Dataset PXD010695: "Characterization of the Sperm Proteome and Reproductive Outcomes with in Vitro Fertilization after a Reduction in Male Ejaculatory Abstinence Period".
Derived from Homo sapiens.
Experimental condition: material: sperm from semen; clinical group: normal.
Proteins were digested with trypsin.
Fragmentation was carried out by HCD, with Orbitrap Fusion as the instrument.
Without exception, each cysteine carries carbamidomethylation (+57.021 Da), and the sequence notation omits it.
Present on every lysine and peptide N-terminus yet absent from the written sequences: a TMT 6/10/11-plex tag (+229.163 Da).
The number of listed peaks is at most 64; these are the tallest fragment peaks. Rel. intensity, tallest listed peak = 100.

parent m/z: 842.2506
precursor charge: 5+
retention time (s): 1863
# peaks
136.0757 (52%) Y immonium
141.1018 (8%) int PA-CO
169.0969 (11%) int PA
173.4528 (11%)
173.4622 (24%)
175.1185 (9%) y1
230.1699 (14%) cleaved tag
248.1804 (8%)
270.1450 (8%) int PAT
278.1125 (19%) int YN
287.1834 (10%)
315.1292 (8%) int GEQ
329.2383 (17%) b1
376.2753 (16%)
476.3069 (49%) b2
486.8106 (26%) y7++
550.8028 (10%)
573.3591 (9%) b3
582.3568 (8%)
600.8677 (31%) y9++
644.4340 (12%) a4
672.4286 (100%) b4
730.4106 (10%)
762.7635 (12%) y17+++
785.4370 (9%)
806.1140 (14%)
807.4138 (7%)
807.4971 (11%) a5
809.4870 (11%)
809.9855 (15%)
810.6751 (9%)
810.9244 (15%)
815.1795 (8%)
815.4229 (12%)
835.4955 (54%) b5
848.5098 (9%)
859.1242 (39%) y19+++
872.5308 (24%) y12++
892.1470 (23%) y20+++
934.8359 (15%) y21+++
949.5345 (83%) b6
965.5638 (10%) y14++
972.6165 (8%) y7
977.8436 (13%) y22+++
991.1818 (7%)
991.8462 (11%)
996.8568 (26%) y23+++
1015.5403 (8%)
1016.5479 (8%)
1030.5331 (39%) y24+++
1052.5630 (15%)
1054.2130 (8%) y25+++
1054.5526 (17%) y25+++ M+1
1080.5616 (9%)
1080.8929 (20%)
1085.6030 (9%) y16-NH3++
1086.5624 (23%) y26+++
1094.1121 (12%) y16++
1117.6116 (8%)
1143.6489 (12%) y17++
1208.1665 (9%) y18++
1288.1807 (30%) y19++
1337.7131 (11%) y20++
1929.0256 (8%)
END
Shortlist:
1) VFPVYNPATGEQVCEVQEADKADIDKAVQAAR with an M+1 precursor | 0.90
Modifications: only the fixed ones | Molecular formula: C176[13C]12H300N45[15N]3O58S | Monoisotopic mass: 4205.2035 Da | Share of listed intensity explained: 74% | Cleavages seen: 21 of 31 | From protein: Retinal dehydrogenase 2 (ALDH1A2, O94788) | Residues: 54-85